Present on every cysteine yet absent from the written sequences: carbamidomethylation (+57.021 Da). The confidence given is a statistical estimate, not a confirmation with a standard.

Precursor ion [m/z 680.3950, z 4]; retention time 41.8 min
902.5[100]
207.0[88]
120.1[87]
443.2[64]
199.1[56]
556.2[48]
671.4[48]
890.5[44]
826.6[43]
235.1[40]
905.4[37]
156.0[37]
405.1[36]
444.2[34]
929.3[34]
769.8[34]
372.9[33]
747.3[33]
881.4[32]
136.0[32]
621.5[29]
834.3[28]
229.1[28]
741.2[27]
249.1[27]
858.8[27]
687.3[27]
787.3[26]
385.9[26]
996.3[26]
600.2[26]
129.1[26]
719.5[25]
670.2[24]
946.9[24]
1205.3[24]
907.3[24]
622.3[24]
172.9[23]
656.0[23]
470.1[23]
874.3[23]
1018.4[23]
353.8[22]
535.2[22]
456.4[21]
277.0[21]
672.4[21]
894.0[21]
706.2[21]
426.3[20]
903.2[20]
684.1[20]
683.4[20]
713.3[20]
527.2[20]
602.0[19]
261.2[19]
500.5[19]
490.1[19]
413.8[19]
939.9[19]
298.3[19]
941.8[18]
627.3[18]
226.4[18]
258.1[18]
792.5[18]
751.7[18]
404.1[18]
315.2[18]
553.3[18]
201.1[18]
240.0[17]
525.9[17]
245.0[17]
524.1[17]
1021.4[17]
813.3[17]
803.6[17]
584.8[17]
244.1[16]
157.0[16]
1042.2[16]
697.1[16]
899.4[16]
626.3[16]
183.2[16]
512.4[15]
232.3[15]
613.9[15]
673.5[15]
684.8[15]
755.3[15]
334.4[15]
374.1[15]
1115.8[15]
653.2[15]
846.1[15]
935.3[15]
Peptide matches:
#1 IIDGINSLLQLTALLAKLCIAAEKH, probability 99%
Modifications: only the fixed ones
Theoretical neutral mass: 2717.5514 Da
Intensity explained: 16%
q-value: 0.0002
Protein: Replication factor C subunit 2 (RfC4, P53034)
Location: 307-331
Identified fragments: 156.0 y1 +H, 207.0 y3^2+ +EK, 684.1 y12^2+, 719.5 y13^2+ +A, 769.8 y14^2+ +T, 826.6 y15^2+ +L, 890.5 y16^2+ +Q, 512.4 b5, 626.3 b6 +N, 713.3 b7 +S, 199.1 a2

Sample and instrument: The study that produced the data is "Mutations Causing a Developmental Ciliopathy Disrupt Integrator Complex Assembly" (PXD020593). Species in the dataset: Drosophila melanogaster and Homo sapiens. Conditions of this sample: strain: S2. Peptides were generated by digestion with trypsin. Data acquired on Orbitrap Fusion. Fragment m/z values are accurate only to about 0.5.